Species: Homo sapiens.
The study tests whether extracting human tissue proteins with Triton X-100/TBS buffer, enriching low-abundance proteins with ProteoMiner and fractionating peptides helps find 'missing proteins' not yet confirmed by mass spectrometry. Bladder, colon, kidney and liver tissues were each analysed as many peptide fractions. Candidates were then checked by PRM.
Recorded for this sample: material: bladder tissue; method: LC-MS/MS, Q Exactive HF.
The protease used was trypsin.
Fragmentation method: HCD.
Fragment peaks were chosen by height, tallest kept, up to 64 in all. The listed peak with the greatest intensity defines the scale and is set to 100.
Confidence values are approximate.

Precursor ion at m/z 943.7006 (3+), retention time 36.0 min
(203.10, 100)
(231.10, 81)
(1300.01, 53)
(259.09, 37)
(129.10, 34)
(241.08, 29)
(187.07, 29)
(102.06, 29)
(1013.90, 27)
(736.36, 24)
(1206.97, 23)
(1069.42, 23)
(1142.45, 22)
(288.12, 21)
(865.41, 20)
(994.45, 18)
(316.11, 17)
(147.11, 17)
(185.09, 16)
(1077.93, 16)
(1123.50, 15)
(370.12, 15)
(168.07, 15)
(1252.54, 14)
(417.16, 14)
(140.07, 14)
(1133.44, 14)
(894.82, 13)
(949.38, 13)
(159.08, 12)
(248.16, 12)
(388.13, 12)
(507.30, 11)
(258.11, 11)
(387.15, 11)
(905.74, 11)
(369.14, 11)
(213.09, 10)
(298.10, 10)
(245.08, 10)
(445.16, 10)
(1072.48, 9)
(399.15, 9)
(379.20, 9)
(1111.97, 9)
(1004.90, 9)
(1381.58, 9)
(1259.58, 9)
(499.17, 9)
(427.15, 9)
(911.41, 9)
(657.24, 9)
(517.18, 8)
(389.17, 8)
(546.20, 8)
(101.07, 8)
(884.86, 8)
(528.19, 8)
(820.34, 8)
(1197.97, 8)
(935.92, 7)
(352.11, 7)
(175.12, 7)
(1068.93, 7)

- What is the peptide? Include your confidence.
  TEGEEEQEEEEEEEEEEGGDKMTK
Match probability: 99%

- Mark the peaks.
  Q immonium (101.07), E immonium (102.06), y1-H2O (129.10), y1 (147.11), int. EG-CO (159.08), int. EG (187.07), a2 (203.10), b2-H2O (213.09), b2 (231.10), int. EE-H2O (241.08), y2 (248.16), int. EQ (258.11), int. EE (259.09), b3 (288.12), int. EGE-H2O (298.10), int. EGE (316.11), int. EEQ-H2O (369.14), int. EEE-H2O (370.12), y3 (379.20), int. EEQ (387.15), int. EEE (388.13), a4 (389.17), b4-H2O (399.15), b4 (417.16), int. EGEE (445.16), y4 (507.30), int. EEEE (517.18), b5-H2O (528.19), b5 (546.20), b6-H2O (657.24), y7 (736.36), y14 2+ (820.34), y8 (865.41), y15 2+ (884.86), y16 2+ (949.38), y9 (994.45), y17-H2O 2+ (1004.90), y17 2+ (1013.90), y18-H2O 2+ (1068.93), y18-NH3 2+ (1069.42), y18 2+ (1077.93), y10 (1123.50), y19-H2O 2+ (1133.44), y19 2+ (1142.45), y20-H2O 2+ (1197.97), y20 2+ (1206.97), y11 (1252.54), y22 2+ (1300.01), y12 (1381.58)

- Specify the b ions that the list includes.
  b2, b3, b4 and b5.

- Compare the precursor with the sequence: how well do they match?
  The computed m/z is 943.7015; the error is therefore -0.9 ppm.

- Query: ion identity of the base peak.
  m/z 203.10: a2, the first 2 residues (TE), charge 1+, minus CO.